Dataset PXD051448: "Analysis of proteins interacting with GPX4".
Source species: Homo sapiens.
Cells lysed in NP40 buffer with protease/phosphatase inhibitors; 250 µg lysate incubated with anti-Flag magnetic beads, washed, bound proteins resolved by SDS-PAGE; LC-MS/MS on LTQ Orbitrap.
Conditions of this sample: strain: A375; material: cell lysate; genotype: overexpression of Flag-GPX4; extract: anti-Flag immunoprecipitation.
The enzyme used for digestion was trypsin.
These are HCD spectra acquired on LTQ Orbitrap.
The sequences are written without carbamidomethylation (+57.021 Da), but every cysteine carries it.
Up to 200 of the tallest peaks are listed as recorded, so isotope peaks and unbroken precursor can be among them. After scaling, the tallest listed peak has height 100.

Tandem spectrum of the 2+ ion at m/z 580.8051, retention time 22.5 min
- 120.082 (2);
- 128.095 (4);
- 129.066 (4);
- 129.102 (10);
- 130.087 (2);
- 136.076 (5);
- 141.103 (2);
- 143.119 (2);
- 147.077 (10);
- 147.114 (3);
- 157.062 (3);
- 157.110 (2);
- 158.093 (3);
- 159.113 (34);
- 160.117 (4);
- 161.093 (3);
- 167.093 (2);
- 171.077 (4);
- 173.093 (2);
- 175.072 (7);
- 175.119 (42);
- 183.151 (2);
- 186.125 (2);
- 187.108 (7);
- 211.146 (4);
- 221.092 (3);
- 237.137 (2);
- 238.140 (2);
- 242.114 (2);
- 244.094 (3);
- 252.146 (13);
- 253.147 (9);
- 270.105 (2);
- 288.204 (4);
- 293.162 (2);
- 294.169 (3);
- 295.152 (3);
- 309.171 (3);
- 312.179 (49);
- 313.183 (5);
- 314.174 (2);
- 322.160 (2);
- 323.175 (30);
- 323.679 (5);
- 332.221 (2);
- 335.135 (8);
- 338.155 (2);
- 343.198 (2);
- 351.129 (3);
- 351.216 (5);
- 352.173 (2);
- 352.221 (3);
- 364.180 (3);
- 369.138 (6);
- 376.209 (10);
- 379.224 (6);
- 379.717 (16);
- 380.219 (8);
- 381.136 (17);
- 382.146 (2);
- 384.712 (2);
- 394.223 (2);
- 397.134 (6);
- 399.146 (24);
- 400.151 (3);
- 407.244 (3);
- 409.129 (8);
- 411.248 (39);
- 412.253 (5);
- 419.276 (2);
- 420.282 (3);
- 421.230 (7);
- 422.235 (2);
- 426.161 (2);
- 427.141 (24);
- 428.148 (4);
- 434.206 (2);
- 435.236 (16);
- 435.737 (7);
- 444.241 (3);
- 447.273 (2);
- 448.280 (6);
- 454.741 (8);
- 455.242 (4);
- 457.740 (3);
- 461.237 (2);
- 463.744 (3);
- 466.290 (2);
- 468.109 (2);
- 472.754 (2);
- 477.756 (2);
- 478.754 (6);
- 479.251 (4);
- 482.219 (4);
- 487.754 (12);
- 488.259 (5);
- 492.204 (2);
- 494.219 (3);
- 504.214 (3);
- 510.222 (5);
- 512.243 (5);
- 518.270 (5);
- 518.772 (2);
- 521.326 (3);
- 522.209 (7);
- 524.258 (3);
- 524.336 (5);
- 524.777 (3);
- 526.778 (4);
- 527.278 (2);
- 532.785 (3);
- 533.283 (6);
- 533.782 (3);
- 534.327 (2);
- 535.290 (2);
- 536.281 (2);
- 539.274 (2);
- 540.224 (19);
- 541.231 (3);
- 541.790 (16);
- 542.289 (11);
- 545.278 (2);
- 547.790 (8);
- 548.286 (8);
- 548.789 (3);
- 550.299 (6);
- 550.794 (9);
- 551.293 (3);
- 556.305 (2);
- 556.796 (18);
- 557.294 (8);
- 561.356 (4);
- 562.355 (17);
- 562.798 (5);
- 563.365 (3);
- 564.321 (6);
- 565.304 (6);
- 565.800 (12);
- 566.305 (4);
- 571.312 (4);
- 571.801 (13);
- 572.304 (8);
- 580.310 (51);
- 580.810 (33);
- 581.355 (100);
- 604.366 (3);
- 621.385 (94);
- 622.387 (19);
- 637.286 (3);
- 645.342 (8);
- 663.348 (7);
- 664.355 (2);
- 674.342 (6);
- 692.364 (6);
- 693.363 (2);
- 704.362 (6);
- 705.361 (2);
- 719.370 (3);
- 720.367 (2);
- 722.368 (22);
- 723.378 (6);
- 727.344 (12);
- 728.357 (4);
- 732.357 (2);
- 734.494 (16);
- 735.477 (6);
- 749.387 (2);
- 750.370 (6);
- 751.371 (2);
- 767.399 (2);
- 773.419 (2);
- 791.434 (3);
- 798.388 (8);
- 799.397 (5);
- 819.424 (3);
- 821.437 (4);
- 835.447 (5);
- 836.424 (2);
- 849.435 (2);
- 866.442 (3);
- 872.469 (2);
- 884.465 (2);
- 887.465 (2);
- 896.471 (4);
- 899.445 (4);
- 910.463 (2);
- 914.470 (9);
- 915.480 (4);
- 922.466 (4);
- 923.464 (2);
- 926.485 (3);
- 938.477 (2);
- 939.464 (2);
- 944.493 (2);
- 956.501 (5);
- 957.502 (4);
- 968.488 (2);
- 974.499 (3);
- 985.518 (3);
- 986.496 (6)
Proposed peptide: YAMRDLVHR (0.99)
Theoretical neutral mass: 1159.5920 Da
Error: +3.1 ppm
Backbone bonds with an ion: 5 of 8
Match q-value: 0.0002
Protein's organism: Homo sapiens
Marked peaks: 136.076: Y immonium; 157.110: y1-H2O; 158.093: y1-NH3; 175.119: y1; 294.169: y2-H2O; 295.152: y2-NH3; 312.179: y2; 313.183: y2 M+1; 338.155: a3; 394.223: y3-NH3; 411.248: y3; 412.253: y3 M+1; 454.741: y7-H2O(2+); 455.242: y7-H2O(2+) M+1; 524.336: y4; 571.801: precursor-H2O(2+); 572.304: precursor-H2O(2+) M+1; 580.810: precursor(2+); 637.286: b5; 722.368: a6; 723.378: a6 M+1; 732.357: b6-H2O; 750.370: b6; 751.371: b6 M+1; 821.437: a7; 849.435: b7; 926.485: y7; 968.488: b8-H2O; 986.496: b8